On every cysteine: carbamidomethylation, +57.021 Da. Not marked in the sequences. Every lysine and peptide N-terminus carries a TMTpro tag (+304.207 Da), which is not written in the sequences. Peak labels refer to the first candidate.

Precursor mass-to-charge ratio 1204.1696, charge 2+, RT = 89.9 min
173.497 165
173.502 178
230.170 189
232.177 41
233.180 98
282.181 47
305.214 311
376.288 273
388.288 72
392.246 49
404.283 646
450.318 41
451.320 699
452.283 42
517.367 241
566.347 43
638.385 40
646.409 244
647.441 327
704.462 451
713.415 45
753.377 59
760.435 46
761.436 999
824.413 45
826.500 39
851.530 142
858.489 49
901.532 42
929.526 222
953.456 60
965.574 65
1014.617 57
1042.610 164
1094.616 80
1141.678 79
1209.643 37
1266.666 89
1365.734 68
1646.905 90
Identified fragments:
m/z 761.436: b4
m/z 451.320: y1
m/z 404.283: b1
m/z 704.462: y4
m/z 647.441: y3
m/z 305.214: intact tag
m/z 376.288: a1
m/z 646.409: b3
m/z 517.367: b2
m/z 929.526: b6
m/z 1042.610: b7
m/z 851.530: y5
m/z 1646.905: y13
m/z 1266.666: y9
m/z 1094.616: y7
m/z 1141.678: b8
m/z 1365.734: y10
m/z 965.574: y6
m/z 1014.617: a7
m/z 858.489: b5
m/z 282.181: internal PAI
m/z 901.532: a6
m/z 1209.643: y8
Peptide: VLEDPAIVGDENFGPVK
Conf.: near certain, 99%
PTMs: only the fixed ones | Explained intensity: 81% | Cleavages seen: 15 of 16 | Protein's organism: Rattus norvegicus | Order not shown by the fragments: P15-V16

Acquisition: The sample under study is from Rattus norvegicus. Sample details: material: whole brain. The digesting enzyme was trypsin. MS2 spectra: HCD, acquired on Orbitrap Fusion.